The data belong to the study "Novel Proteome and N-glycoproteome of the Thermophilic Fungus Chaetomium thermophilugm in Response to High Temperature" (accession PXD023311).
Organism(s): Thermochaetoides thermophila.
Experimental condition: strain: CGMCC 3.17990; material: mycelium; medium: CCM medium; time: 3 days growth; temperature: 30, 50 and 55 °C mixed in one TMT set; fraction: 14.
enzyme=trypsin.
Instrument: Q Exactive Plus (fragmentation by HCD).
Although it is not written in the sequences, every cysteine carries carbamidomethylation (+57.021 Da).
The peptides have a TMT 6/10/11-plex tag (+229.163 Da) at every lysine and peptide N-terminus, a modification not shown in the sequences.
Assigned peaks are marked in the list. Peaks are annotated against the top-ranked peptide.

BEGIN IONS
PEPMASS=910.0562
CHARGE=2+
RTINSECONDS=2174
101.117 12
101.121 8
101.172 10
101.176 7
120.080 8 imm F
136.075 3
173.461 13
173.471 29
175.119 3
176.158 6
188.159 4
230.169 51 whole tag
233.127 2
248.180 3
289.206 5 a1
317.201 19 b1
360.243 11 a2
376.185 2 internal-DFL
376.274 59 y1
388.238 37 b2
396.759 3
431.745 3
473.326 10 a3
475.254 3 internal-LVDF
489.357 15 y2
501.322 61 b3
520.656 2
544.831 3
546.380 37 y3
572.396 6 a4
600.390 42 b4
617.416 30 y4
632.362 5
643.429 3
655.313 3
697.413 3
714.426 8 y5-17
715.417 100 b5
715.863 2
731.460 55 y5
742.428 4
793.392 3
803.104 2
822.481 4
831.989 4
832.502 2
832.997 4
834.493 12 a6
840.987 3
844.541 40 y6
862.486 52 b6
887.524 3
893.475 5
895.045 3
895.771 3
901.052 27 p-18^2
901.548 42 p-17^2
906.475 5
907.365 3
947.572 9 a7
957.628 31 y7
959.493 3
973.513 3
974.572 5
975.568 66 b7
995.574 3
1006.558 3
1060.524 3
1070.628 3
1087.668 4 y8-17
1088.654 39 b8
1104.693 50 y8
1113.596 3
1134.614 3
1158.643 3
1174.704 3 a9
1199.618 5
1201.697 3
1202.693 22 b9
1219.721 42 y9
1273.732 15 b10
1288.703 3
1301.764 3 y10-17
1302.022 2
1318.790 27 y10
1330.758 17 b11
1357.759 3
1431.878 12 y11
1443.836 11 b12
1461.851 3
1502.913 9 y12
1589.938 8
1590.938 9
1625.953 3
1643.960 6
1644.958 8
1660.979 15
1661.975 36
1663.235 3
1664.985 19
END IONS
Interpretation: SALVDFLINAGIK [0.99]
Formula: C79[13C]8H145N17[15N]2O22
Share of listed intensity explained: 77%
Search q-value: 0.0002
Source protein: inositol-3-phosphate synthase (CTHT_0052500, G0SDP4)
Species: Chaetomium thermophilum
Measured neutral mass: 1818.098 Da